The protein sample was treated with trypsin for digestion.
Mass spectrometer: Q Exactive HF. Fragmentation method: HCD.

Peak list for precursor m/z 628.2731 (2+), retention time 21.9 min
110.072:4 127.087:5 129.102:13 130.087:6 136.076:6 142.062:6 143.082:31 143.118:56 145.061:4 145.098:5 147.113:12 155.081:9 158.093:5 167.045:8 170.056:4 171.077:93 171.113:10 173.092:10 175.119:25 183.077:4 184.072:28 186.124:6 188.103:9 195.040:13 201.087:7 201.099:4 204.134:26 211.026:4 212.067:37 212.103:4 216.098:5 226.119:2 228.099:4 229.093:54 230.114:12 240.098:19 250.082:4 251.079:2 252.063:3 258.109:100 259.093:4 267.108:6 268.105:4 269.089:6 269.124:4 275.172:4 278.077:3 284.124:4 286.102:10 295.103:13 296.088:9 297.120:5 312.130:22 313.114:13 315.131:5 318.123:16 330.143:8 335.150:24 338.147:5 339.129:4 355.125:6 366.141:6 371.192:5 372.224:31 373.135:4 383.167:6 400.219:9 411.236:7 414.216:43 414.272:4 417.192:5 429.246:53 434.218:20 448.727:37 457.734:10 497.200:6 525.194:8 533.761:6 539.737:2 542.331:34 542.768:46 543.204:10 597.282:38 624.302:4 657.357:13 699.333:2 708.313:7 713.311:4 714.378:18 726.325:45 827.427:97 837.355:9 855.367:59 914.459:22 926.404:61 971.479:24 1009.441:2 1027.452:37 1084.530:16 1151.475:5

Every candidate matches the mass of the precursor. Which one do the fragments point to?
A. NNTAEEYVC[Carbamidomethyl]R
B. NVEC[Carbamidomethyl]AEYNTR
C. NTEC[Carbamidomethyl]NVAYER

Selected: A, NNTAEEYVC[Carbamidomethyl]R.

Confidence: confident
Peak identities: y1 at 175.119 | y2 at 335.150 | y3 at 434.218 | y4 at 597.282 | y5 at 726.325 | y6 at 855.367 | y7 at 926.404 | y8 at 1027.452 | b2 at 229.093 | b3 at 330.143 | y1-NH3 at 158.093 | y2-NH3 at 318.123 | y3-NH3 at 417.192 | y5-H2O at 708.313 | y6-H2O at 837.355 | y8-H2O at 1009.441 | b2-NH3 at 212.067 | b3-H2O at 312.130 | b3-NH3 at 313.114 | b4-H2O at 383.167 | a2 at 201.099 | imm. Y at 136.076